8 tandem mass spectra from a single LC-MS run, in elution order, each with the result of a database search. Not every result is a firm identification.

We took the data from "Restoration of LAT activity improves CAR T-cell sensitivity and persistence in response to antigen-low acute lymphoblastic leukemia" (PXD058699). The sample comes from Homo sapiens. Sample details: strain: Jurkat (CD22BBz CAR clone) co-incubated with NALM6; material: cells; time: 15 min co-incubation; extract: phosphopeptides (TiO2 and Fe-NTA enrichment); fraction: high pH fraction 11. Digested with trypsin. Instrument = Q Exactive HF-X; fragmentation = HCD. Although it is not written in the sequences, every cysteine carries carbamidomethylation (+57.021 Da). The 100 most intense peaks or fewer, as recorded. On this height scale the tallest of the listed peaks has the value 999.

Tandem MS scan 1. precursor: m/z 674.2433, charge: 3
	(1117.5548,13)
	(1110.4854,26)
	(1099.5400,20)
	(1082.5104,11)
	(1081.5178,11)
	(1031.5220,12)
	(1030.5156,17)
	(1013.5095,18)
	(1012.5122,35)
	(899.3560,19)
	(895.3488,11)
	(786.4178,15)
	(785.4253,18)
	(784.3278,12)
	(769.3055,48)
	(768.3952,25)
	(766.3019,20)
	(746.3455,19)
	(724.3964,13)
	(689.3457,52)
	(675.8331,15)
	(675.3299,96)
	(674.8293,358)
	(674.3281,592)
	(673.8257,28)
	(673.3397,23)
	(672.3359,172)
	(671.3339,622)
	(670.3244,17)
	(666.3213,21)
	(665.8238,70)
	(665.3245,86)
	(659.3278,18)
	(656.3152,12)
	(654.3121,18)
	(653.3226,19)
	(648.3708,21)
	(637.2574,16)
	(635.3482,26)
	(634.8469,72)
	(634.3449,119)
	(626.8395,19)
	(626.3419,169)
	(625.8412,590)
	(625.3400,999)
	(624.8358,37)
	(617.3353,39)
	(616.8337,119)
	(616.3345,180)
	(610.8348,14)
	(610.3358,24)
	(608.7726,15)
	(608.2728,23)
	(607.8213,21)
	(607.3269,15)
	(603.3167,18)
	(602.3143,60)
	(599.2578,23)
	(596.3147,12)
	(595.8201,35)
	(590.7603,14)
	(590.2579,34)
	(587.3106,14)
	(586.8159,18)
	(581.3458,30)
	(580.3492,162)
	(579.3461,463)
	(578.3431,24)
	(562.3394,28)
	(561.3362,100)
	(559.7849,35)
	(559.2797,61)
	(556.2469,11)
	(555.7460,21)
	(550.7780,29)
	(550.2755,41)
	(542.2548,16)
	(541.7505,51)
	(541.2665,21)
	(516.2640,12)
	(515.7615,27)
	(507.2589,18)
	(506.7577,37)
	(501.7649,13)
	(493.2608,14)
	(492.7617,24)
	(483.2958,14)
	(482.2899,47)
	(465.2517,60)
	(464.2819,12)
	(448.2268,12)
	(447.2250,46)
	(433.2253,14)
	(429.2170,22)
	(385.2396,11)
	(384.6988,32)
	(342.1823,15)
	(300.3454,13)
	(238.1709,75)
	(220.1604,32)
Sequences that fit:
  HSLDS(ph)DEEEDDDDGGSSK(+4), 0.50
  HS(ph)LDSDEEEDDDDGGSSK(+4), 0.35
Labelled peaks, taking the likeliest candidate:
* 220.1604 = y2-H2O
* 238.1709 = y2
* 637.2574 = b6-H3PO4
* 766.3019 = b7-H3PO4
* 784.3278 = y8
* 895.3488 = b8-H3PO4
* 899.3560 = y9

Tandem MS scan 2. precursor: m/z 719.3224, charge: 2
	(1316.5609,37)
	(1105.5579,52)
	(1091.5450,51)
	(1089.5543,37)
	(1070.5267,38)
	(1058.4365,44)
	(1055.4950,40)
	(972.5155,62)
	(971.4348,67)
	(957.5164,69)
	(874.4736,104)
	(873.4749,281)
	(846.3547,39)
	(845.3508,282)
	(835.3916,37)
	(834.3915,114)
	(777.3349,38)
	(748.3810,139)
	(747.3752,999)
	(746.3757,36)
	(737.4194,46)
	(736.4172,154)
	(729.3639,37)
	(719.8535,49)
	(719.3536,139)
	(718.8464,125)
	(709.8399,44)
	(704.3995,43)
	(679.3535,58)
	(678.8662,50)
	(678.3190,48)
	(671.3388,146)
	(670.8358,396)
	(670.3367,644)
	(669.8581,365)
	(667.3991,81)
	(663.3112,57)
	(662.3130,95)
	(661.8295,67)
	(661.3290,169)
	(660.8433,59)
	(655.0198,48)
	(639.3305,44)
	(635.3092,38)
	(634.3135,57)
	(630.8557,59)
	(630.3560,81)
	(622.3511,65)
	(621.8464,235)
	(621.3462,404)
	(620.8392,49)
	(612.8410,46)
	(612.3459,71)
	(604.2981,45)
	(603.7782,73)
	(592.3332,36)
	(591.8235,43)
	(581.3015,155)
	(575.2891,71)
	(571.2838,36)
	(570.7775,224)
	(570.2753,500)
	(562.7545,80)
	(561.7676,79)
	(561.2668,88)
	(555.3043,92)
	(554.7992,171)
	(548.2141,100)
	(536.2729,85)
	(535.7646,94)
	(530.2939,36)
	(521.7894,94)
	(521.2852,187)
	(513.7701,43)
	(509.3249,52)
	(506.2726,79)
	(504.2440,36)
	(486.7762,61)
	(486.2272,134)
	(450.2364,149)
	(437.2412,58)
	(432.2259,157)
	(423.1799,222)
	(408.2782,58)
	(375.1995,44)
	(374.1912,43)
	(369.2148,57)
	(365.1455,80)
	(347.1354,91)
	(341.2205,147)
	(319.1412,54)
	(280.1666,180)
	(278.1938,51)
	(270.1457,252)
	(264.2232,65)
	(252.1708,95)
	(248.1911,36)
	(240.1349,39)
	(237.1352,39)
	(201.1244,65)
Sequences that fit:
  SLS(ph)VHS(ph)GTTGSLK(+4), 0.95
Labelled peaks:
* 201.1244 = b2
* 264.2232 = y2
* 270.1457 = b3-H3PO4
* 369.2148 = b4-H3PO4
* 408.2782 = y4
* 437.2412 = y9-H3PO4^2+
* 486.2272 = y9^2+
* 486.7762 = y10-H3PO4^2+
* 506.2726 = b5-H3PO4
* 509.3249 = y5
* 535.7646 = y10^2+
* 570.2753 = y11-H3PO4^2+
* 570.7775 = y11-H3PO4^2+ M+1
* 571.2838 = y11-H3PO4^2+ M+2
* 667.3991 = y7
* 670.3367 = p-H3PO4^2+
* 670.8358 = p-H3PO4^2+ M+1
* 671.3388 = p-H3PO4^2+ M+2
* 736.4172 = y8-H3PO4
* 737.4194 = y8-H3PO4 M+1
* 834.3915 = y8
* 835.3916 = y8 M+1
* 873.4749 = y9-H3PO4
* 874.4736 = y9-H3PO4 M+1
* 1070.5267 = y10

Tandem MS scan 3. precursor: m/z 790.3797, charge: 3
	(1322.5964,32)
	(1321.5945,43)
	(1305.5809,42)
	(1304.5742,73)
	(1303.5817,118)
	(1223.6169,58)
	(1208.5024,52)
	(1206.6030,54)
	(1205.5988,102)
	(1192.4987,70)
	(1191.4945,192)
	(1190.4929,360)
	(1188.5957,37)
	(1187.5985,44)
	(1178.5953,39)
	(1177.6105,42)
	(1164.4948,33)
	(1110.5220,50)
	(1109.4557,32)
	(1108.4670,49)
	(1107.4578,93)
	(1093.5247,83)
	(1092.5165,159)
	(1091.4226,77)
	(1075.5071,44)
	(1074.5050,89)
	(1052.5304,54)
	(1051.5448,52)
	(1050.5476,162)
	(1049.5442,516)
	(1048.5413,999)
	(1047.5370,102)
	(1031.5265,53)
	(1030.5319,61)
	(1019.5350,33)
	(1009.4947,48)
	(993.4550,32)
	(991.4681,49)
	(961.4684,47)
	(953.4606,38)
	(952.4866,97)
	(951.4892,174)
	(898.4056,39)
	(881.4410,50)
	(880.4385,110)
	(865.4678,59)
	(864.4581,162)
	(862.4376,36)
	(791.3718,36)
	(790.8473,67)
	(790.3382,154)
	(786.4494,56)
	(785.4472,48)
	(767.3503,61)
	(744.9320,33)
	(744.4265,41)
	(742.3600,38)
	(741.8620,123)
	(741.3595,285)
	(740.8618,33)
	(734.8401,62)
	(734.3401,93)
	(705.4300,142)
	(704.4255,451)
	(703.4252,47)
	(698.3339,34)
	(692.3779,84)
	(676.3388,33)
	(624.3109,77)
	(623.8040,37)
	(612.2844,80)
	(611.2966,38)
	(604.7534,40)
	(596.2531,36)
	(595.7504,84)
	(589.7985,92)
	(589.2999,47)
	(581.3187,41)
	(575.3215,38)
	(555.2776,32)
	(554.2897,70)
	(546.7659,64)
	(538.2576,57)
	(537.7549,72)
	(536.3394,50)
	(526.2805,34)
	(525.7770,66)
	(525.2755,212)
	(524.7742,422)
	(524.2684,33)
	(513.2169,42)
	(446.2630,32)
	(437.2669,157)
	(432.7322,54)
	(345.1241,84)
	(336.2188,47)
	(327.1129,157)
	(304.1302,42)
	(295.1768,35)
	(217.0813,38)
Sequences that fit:
  VSMVHGSS(ph)LETLPSCPAVTGQK(+4), 0.90
  VSMVHGS(ph)SLETLPSCPAVTGQK(+4), 0.05
Labelled peaks, taking the likeliest candidate:
* 327.1129 = int PSC-H2O
* 336.2188 = y3
* 345.1241 = int PSC
* 432.7322 = y8^2+
* 437.2669 = y4
* 513.2169 = int PSCPA
* 524.7742 = y10^2+
* 525.2755 = y10^2+ M+1
* 525.7770 = y10^2+ M+2
* 526.2805 = y10^2+ M+3
* 536.3394 = y5
* 581.3187 = y11^2+
* 595.7504 = b11-H2O^2+
* 596.2531 = b11-H2O^2+ M+1
* 604.7534 = b11^2+
* 611.2966 = b6
* 612.2844 = int PSCPAV
* 698.3339 = b7
* 704.4255 = y7
* 705.4300 = y7 M+1
* 767.3503 = b8-H3PO4
* 864.4581 = y8
* 865.4678 = y8 M+1
* 880.4385 = b9-H3PO4
* 881.4410 = b9-H3PO4 M+1
* 951.4892 = y9
* 952.4866 = y9 M+1
* 1030.5319 = y10-H2O
* 1031.5265 = y10-H2O M+1
* 1048.5413 = y10
* 1049.5442 = y10 M+1
* 1050.5476 = y10 M+2
* 1051.5448 = y10 M+3
* 1107.4578 = b10
* 1108.4670 = b10 M+1
* 1110.5220 = b11-H3PO4
* 1190.4929 = b11-H2O
* 1191.4945 = b11-H2O M+1
* 1192.4987 = b11-H2O M+2
* 1208.5024 = b11
* 1223.6169 = b12-H3PO4
* 1303.5817 = b12-H2O
* 1304.5742 = b12-H2O M+1
* 1305.5809 = b12-H2O M+2
* 1321.5945 = b12
* 1322.5964 = b12 M+1

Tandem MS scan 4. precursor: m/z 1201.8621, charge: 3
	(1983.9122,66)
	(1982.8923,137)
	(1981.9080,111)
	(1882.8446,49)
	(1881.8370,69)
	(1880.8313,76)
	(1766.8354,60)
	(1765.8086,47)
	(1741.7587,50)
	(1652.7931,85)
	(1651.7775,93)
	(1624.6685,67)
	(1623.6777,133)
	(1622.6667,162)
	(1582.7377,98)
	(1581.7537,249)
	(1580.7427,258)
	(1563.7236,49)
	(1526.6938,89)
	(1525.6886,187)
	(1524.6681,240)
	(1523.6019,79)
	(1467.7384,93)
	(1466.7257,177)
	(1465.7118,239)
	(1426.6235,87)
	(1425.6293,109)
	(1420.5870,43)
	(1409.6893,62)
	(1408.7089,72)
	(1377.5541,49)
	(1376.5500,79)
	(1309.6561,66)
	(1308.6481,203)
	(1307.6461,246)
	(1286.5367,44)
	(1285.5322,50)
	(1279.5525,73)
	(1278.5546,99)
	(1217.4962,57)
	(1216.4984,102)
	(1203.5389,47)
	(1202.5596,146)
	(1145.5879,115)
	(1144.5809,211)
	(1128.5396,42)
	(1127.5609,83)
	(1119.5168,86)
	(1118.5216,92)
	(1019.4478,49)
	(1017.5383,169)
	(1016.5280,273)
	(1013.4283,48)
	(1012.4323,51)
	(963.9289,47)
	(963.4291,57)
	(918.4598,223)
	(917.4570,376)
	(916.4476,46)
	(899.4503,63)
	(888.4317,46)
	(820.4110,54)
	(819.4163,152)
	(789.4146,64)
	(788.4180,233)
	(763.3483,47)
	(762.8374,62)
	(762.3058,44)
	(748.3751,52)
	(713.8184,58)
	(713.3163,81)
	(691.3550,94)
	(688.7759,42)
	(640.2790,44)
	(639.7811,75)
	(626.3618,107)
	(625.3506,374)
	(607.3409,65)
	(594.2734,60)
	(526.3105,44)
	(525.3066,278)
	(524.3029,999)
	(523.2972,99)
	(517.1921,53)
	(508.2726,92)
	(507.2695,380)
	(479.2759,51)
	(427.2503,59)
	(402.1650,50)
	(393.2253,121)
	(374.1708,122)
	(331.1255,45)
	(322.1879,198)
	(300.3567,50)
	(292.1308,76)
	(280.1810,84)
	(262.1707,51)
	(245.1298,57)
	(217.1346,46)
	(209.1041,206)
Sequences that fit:
  AHIANPSGAS(ph)TECFVTDNADGTYQVEYTPFEK(+4), 0.80
  AHIANPSGAST(ph)ECFVTDNADGTYQVEYTPFEK(+4), 0.15
Labelled peaks, taking the likeliest candidate:
* 209.1041 = b2
* 245.1298 = b5-H2O^2+
* 262.1707 = y2-H2O
* 280.1810 = y2
* 292.1308 = int YQ
* 322.1879 = b3
* 331.1255 = int TDN
* 374.1708 = int PFE
* 393.2253 = b4
* 402.1650 = int TDNA
* 427.2503 = y3
* 479.2759 = a5
* 507.2695 = b5
* 508.2726 = b5 M+1
* 524.3029 = y4
* 525.3066 = y4 M+1
* 526.3105 = y4 M+2
* 607.3409 = y5-H2O
* 625.3506 = y5
* 639.7811 = b13-H3PO4^2+
* 640.2790 = b13-H3PO4^2+ M+1
* 688.7759 = b13^2+
* 691.3550 = b7
* 713.3163 = b14-H3PO4^2+
* 713.8184 = b14-H3PO4^2+ M+1
* 748.3751 = b8
* 762.3058 = b14^2+
* 788.4180 = y6
* 789.4146 = y6 M+1
* 819.4163 = b9
* 888.4317 = b10-H3PO4
* 899.4503 = y7-H2O
* 917.4570 = y7
* 918.4598 = y7 M+1
* 963.4291 = b19-H3PO4^2+
* 963.9289 = b19-H3PO4^2+ M+1
* 1016.5280 = y8
* 1017.5383 = y8 M+1
* 1118.5216 = b12-H3PO4
* 1119.5168 = b12-H3PO4 M+1
* 1127.5609 = y9-NH3
* 1144.5809 = y9
* 1145.5879 = y9 M+1
* 1216.4984 = b12
* 1217.4962 = b12 M+1
* 1278.5546 = b13-H3PO4
* 1279.5525 = b13-H3PO4 M+1
* 1285.5322 = b24-H2O^2+
* 1307.6461 = y10
* 1308.6481 = y10 M+1
* 1309.6561 = y10 M+2
* 1376.5500 = b13
* 1377.5541 = b13 M+1
* 1408.7089 = y11
* 1425.6293 = b14-H3PO4
* 1426.6235 = b14-H3PO4 M+1
* 1465.7118 = y12
* 1466.7257 = y12 M+1
* 1467.7384 = y12 M+2
* 1523.6019 = b14
* 1563.7236 = y13-NH3
* 1580.7427 = y13
* 1581.7537 = y13 M+1
* 1622.6667 = b15
* 1623.6777 = b15 M+1
* 1624.6685 = b15 M+2
* 1651.7775 = y14
* 1652.7931 = y14 M+1
* 1765.8086 = y15
* 1880.8313 = y16
* 1881.8370 = y16 M+1
* 1882.8446 = y16 M+2
* 1981.9080 = y17

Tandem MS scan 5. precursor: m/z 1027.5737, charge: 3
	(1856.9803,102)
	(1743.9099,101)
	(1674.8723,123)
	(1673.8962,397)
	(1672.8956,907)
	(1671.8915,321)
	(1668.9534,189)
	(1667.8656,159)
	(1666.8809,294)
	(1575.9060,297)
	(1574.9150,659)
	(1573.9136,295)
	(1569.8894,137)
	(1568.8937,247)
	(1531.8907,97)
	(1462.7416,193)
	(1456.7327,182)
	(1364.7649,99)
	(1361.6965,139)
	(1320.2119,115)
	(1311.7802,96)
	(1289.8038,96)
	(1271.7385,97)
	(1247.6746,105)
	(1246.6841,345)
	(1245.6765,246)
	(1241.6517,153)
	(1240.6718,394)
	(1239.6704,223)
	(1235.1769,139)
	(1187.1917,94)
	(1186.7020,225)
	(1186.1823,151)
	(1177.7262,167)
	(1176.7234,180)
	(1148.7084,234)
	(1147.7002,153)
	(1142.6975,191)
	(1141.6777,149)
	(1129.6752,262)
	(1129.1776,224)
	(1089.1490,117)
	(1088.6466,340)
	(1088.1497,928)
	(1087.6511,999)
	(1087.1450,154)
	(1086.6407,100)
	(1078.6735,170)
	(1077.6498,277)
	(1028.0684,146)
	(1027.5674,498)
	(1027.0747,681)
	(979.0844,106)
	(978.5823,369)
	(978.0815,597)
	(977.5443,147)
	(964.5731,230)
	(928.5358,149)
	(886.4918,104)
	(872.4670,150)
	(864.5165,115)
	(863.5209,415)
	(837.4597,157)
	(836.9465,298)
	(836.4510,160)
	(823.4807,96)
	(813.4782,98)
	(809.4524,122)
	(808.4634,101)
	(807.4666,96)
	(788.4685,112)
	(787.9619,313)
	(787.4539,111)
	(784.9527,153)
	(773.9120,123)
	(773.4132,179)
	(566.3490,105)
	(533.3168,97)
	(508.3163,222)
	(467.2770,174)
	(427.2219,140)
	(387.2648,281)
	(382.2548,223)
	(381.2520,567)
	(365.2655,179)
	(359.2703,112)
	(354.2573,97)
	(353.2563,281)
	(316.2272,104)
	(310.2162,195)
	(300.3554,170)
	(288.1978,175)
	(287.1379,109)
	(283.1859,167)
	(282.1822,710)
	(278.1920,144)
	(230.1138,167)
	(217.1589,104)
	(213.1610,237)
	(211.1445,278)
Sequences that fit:
  VLTQGINT(ph)PPVLVHNQLVLTPSIVTTNK(+4), 0.99
Labelled peaks:
* 213.1610 = b2
* 287.1379 = int TQG
* 310.2162 = int PVL
* 467.2770 = y4
* 566.3490 = y5
* 809.4524 = b8-H3PO4
* 863.5209 = y8
* 864.5165 = y8 M+1
* 964.5731 = y9
* 1077.6498 = y10
* 1087.6511 = y20^2+
* 1088.1497 = y20^2+ M+1
* 1088.6466 = y20^2+ M+2
* 1089.1490 = y20^2+ M+3
* 1129.1776 = y21-H3PO4^2+
* 1129.6752 = y21-H3PO4^2+ M+1
* 1176.7234 = y11
* 1177.7262 = y11 M+1
* 1186.1823 = y22-H3PO4^2+
* 1235.1769 = y22^2+
* 1289.8038 = y12
* 1320.2119 = y24^2+
* 1531.8907 = y14
* 1668.9534 = y15

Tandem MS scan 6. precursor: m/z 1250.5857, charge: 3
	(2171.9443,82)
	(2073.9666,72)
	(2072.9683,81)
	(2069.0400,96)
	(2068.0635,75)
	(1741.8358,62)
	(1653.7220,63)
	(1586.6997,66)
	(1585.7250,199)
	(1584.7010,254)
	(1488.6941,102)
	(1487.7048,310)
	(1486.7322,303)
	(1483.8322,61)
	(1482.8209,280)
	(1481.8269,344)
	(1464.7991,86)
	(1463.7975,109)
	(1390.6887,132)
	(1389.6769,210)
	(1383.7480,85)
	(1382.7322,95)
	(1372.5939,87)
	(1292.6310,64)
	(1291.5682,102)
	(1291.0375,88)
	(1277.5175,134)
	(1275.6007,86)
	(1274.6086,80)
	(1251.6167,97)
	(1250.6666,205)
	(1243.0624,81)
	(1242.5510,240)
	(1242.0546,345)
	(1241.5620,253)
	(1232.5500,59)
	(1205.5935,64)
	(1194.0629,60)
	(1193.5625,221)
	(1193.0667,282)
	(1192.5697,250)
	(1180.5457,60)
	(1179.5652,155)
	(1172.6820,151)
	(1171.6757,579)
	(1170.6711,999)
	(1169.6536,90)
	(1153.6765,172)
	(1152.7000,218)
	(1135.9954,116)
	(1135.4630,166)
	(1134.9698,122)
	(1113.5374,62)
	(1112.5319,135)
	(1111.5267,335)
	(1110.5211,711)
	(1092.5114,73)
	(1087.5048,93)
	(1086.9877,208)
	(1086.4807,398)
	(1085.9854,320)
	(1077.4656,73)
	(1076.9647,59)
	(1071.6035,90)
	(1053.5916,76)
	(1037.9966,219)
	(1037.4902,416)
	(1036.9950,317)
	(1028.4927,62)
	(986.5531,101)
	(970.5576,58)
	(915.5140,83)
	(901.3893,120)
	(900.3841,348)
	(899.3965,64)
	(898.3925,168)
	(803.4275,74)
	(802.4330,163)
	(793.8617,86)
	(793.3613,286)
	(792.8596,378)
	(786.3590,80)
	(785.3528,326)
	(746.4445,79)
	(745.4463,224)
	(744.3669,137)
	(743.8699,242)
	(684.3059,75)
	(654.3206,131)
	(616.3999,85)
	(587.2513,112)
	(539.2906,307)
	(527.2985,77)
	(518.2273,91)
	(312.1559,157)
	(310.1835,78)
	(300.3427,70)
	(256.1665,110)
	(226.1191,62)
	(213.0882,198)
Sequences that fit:
  LAALK(+4)DEPQTVPDVPSFGES(ph)PPLS(ph)PIDMDTQER(+6), 0.95
Labelled peaks:
* 213.0882 = int PD
* 226.1191 = int PQ
* 256.1665 = b3
* 310.1835 = y2
* 312.1559 = int VPD
* 518.2273 = int PSFGE
* 527.2985 = b10-H2O^2+
* 539.2906 = y4
* 616.3999 = b6
* 654.3206 = y5
* 743.8699 = y13-H3PO4^2+
* 744.3669 = y13-H3PO4^2+ M+1
* 745.4463 = b7
* 746.4445 = b7 M+1
* 785.3528 = y6
* 786.3590 = y6 M+1
* 792.8596 = y13^2+
* 793.3613 = y13^2+ M+1
* 793.8617 = y13^2+ M+2
* 900.3841 = y7
* 901.3893 = y7 M+1
* 970.5576 = b9
* 1053.5916 = b10-H2O
* 1071.6035 = b10
* 1085.9854 = y19-H3PO4^2+
* 1086.4807 = y19-H3PO4^2+ M+1
* 1086.9877 = y19-H3PO4^2+ M+2
* 1092.5114 = y9-H2O
* 1110.5211 = y9
* 1111.5267 = y9 M+1
* 1112.5319 = y9 M+2
* 1113.5374 = y9 M+3
* 1134.9698 = y19^2+
* 1135.4630 = y19^2+ M+1
* 1170.6711 = b11
* 1171.6757 = b11 M+1
* 1172.6820 = b11 M+2
* 1241.5620 = y22-H3PO4^2+
* 1242.0546 = y22-H3PO4^2+ M+1
* 1242.5510 = y22-H3PO4^2+ M+2
* 1243.0624 = y22-H3PO4^2+ M+3
* 1277.5175 = y10
* 1292.6310 = y11-H3PO4
* 1372.5939 = y11-H2O
* 1382.7322 = b13
* 1389.6769 = y12-H3PO4
* 1390.6887 = y12-H3PO4 M+1
* 1463.7975 = b14-H2O
* 1464.7991 = b14-H2O M+1
* 1481.8269 = b14
* 1482.8209 = b14 M+1
* 1483.8322 = b14 M+2
* 1486.7322 = y13-H3PO4
* 1584.7010 = y13
* 1653.7220 = y14-H3PO4
* 2068.0635 = b20-H3PO4

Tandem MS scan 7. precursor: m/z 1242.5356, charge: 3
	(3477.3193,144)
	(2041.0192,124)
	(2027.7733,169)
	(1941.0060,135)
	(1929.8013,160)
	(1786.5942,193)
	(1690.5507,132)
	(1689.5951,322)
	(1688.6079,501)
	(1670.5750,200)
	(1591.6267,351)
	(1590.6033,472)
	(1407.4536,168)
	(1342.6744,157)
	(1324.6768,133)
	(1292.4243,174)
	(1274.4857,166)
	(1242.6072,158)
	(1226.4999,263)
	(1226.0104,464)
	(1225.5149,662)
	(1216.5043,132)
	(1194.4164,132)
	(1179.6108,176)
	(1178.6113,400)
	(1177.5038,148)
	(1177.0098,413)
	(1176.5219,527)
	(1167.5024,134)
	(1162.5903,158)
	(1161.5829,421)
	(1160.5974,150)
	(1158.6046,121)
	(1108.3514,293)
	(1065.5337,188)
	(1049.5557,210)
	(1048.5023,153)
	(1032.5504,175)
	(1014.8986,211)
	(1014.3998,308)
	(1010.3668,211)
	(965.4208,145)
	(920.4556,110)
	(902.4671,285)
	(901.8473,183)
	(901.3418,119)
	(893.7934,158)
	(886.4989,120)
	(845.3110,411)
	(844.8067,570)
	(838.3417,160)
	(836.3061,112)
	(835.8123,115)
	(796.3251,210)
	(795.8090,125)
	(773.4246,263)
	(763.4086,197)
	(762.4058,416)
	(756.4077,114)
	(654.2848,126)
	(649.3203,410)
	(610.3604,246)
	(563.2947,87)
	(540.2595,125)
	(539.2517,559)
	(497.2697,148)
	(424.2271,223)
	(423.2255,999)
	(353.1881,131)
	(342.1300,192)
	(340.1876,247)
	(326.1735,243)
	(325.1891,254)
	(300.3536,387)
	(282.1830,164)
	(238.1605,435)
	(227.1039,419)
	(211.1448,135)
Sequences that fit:
  YLPLNTALYEPPLDPELPALDS(ph)DGDS(ph)DDGEDGR(+6), 0.90
Labelled peaks:
* 211.1448 = int LP
* 227.1039 = int EP
* 238.1605 = y2
* 282.1830 = int LPA
* 325.1891 = int PLN
* 326.1735 = int PLD
* 340.1876 = int PEL
* 342.1300 = int DPE
* 353.1881 = y3
* 423.2255 = int PPLD
* 424.2271 = int PPLD M+1
* 497.2697 = int PLNTA
* 539.2517 = y5
* 540.2595 = y5 M+1
* 610.3604 = int PLNTAL
* 649.3203 = int PPLDPE
* 654.2848 = y6
* 756.4077 = b7-NH3
* 773.4246 = b7
* 838.3417 = y8-H3PO4
* 844.8067 = y16-H3PO4^2+
* 845.3110 = y16-H3PO4^2+ M+1
* 886.4989 = b8
* 893.7934 = y16^2+
* 901.3418 = y17-H3PO4^2+
* 901.8473 = y17-H3PO4^2+ M+1
* 1010.3668 = y10-H3PO4
* 1014.3998 = y19-H3PO4^2+
* 1014.8986 = y19-H3PO4^2+ M+1
* 1032.5504 = b9-NH3
* 1049.5557 = b9
* 1108.3514 = y10
* 1160.5974 = b10-H2O
* 1161.5829 = b10-NH3
* 1162.5903 = b10-NH3 M+1
* 1178.6113 = b10
* 1179.6108 = b10 M+1
* 1225.5149 = y23-H3PO4^2+
* 1226.0104 = y23-H3PO4^2+ M+1
* 1274.4857 = y23^2+
* 1292.4243 = y12-H3PO4
* 1407.4536 = y13-H3PO4
* 1688.6079 = y16-H3PO4
* 1786.5942 = y16
* 2027.7733 = y19-H3PO4

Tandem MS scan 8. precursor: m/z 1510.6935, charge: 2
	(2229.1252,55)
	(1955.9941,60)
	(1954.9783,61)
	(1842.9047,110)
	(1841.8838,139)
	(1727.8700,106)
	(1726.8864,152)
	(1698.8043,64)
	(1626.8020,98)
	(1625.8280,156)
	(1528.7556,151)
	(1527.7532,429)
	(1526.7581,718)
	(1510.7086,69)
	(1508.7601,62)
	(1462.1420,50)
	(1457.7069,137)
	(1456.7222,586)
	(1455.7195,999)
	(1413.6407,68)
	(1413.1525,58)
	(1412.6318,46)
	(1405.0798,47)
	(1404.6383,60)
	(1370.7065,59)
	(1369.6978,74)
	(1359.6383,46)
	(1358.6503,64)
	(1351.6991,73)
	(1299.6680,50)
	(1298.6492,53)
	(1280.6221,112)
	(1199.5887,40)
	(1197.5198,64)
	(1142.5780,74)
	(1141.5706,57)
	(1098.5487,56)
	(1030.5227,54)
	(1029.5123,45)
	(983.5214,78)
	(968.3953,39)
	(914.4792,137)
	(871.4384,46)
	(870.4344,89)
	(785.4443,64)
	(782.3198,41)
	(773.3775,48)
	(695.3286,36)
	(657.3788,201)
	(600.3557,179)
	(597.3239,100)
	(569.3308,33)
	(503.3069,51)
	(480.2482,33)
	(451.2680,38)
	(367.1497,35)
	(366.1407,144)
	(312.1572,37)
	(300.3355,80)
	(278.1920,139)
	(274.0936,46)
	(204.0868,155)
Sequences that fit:
  LDSVS(ph)IGS(ph)FLDTVAPSELDEQGPPGAPR(+6), 0.50
  LDS(ph)VSIGS(ph)FLDTVAPSELDEQGPPGAPR(+6), 0.45
Labelled peaks, taking the likeliest candidate:
* 278.1920 = y2
* 503.3069 = y5
* 597.3239 = b6-H3PO4
* 600.3557 = y6
* 657.3788 = y7
* 785.4443 = y8
* 914.4792 = y9
* 968.3953 = b9-H3PO4
* 1029.5123 = y10
* 1030.5227 = y10 M+1
* 1142.5780 = y11
* 1358.6503 = y13
* 1455.7195 = y14
* 1456.7222 = y14 M+1
* 1508.7601 = y15-H2O
* 1526.7581 = y15
* 1527.7532 = y15 M+1
* 1528.7556 = y15 M+2
* 1625.8280 = y16
* 1726.8864 = y17
* 1841.8838 = y18
* 1954.9783 = y19
* 1955.9941 = y19 M+1